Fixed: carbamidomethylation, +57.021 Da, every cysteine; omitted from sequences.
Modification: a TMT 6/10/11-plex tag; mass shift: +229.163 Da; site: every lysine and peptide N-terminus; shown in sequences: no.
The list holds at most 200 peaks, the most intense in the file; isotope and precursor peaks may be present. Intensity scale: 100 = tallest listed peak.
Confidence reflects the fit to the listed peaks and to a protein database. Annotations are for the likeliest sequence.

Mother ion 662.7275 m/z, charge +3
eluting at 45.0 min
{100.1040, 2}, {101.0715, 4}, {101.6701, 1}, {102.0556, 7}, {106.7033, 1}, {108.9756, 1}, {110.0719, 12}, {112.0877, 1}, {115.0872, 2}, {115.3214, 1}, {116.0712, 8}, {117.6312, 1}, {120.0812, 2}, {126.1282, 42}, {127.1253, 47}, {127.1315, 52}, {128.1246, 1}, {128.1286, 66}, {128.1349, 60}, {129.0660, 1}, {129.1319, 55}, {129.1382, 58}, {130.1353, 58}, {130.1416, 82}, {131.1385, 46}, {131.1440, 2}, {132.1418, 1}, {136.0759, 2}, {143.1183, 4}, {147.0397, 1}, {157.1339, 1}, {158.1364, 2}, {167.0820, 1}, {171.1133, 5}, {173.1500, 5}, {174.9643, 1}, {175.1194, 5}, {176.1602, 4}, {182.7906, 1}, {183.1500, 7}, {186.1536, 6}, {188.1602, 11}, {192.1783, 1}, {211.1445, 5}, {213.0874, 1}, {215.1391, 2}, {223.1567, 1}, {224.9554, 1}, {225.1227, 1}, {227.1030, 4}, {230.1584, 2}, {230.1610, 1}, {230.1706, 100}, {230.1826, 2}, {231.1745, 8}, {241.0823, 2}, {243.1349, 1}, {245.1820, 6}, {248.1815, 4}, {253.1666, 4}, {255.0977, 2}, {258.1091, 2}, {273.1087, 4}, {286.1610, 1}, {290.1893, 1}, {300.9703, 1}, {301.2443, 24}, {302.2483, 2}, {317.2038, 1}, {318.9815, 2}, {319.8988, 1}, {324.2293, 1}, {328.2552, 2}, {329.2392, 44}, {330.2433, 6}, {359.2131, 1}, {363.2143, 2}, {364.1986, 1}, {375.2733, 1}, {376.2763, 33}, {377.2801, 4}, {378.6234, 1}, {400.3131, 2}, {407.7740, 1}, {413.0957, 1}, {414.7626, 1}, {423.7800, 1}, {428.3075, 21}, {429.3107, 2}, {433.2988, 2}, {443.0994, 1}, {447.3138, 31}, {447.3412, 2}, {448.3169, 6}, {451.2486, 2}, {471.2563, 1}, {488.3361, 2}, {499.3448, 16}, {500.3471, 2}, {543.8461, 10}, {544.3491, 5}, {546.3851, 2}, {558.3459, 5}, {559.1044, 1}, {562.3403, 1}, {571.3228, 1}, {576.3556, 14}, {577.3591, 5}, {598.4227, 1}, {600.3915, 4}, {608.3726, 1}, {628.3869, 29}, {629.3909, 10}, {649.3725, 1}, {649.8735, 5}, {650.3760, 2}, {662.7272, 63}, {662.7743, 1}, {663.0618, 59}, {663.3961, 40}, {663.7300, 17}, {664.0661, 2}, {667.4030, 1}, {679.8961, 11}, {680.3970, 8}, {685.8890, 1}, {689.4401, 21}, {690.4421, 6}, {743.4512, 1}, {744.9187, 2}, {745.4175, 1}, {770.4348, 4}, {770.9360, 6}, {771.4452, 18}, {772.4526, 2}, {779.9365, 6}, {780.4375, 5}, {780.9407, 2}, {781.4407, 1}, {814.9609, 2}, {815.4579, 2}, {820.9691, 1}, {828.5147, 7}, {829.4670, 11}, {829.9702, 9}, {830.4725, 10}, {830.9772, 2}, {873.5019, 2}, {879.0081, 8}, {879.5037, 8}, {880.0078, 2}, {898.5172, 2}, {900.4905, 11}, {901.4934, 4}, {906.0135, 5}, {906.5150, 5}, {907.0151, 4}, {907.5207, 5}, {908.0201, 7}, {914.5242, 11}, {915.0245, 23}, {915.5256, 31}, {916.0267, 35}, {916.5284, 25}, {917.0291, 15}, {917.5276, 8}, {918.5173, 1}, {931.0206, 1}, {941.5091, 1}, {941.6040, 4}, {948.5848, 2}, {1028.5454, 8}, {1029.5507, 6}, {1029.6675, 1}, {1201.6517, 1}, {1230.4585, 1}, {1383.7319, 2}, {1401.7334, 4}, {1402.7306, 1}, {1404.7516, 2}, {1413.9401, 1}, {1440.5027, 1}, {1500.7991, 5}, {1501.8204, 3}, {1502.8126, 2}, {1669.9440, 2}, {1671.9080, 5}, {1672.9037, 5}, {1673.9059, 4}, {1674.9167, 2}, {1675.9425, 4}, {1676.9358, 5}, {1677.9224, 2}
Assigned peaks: {"376.2763": "y1 +K", "447.3138": "y2 +A", "576.3556": "y3 +E", "689.4401": "y4 +L", "543.8461": "y7++ +QLR", "608.3726": "y8++ +E", "679.8961": "y9++ +E(me)", "779.9365": "y11++ +AE", "829.4670": "y12++ +V", "329.2392": "b1 +V", "428.3075": "b2 +V", "499.3448": "b3 +A", "628.3869": "b4 +E", "771.4452": "b5 +E(me)", "900.4905": "b6 +E", "1028.5454": "b7 +Q", "649.3725": "b9++ +LR", "770.4348": "b11++ +LE", "558.3459": "y3-H2O", "828.5147": "y5-NH3", "414.7626": "y5-NH3++", "941.6040": "y6-NH3", "770.9360": "y11-H2O++", "301.2443": "a1", "400.3131": "a2", "600.3915": "a4", "743.4512": "a5", "662.7272": "p+++", "143.1183": "VA-CO internal", "171.1133": "VA internal", "215.1391": "LE-CO internal", "225.1227": "LE-H2O internal", "243.1349": "LE internal", "255.0977": "EE(me)-H2O internal", "258.1091": "EQ internal", "273.1087": "EE(me) internal", "101.0715": "imm Q", "102.0556": "imm E", "112.0877": "imm R-NH3", "230.1706": "intact tag", "126.1282": "reporter ion", "127.1253": "reporter ion", "127.1315": "reporter ion", "128.1246": "reporter ion", "128.1286": "reporter ion", "128.1349": "reporter ion", "129.1319": "reporter ion", "129.1382": "reporter ion", "130.1353": "reporter ion", "130.1416": "reporter ion", "131.1385": "reporter ion", "131.1440": "reporter ion", "132.1418": "reporter ion isotope", "231.1745": "intact tag isotope", "302.2483": "a1 isotope", "330.2433": "b1 isotope", "377.2801": "y1 isotope", "429.3107": "b2 isotope", "448.3169": "y2 isotope", "500.3471": "b3 isotope", "544.3491": "y7++ isotope", "577.3591": "y3 isotope", "629.3909": "b4 isotope", "663.0618": "p+++ isotope", "663.3961": "p+++ 2nd isotope", "663.7300": "p+++ 3rd isotope", "680.3970": "y9++ isotope", "690.4421": "y4 isotope", "772.4526": "b5 isotope", "780.4375": "y11++ isotope", "780.9407": "y11++ 2nd isotope", "781.4407": "y11++ 3rd isotope", "829.9702": "y12++ isotope", "830.4725": "y12++ 2nd isotope", "830.9772": "y12++ 3rd isotope", "901.4934": "b6 isotope", "1029.5507": "b7 isotope"}
First choice: VVAEE(me)EQLRLEAK - probable, 90%
Modified residues: methylation on E5; Molecular formula: C82[13C]8H154N20[15N]2O27; Calculated mass: 1985.1563 Da; Mass error: +2.2 ppm; Backbone bonds with an ion: 11 of 12; Precursor neutral mass: 1985.161 Da

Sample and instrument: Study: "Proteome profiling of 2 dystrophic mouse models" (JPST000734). Source organism: Mus musculus. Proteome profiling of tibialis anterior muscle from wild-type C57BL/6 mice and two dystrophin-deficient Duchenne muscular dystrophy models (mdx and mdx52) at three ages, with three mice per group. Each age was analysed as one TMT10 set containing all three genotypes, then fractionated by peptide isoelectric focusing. The sample: strain: C57BL/6 background; material: tibialis anterior muscle; health: mixed: healthy and Duchenne muscular dystrophy models; time: 80 weeks of age; multiplexed genotypes: wild type, mdx, mdx52 (3 mice each); fraction: IEF fraction 67. Protease for the digest: trypsin. Measured on Q Exactive (HCD).